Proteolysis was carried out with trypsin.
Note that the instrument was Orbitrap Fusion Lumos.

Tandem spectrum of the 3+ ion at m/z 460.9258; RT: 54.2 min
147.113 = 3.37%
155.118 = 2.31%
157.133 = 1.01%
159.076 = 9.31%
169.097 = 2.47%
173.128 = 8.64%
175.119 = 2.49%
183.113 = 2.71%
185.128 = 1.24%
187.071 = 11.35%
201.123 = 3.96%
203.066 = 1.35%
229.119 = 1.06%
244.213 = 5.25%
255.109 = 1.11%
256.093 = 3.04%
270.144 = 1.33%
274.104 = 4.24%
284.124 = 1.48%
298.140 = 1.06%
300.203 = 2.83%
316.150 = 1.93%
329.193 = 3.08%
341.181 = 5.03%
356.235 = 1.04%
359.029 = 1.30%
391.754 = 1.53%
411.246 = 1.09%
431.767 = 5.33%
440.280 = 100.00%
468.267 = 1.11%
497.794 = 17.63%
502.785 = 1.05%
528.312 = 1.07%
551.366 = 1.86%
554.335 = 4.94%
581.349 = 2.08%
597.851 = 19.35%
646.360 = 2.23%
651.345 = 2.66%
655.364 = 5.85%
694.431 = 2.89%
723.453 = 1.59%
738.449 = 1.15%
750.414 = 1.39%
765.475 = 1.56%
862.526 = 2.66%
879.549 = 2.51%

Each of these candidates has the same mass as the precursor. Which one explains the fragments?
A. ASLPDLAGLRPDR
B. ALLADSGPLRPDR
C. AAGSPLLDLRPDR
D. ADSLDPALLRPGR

D, peptide ADSLDPALLRPGR.

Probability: 99%
Explained peaks: 157.13 int AL-CO, 159.08 a2, 169.10 int PA, 173.13 int SL-CO, 175.12 y1, 183.11 int SL-H2O, 185.13 int AL, 187.07 b2, 201.12 int SL, 203.07 int DS, 229.12 int LD, 256.09 b3-H2O, 274.10 b3, 284.12 int DPA, 298.14 int DSL-H2O, 316.15 int DSL, 329.19 y3, 356.24 y6(2+), 391.75 y7(2+), 431.77 y8-NH3(2+), 440.28 y8(2+), 468.27 y4-NH3, 497.79 y9(2+), 551.37 int PALLR, 554.34 y10(2+), 581.35 y5-NH3, 597.85 y11(2+), 646.36 y12-H2O(2+), 655.36 y12(2+), 694.43 y6-NH3, 765.48 y7-NH3, 862.53 y8-NH3, 879.55 y8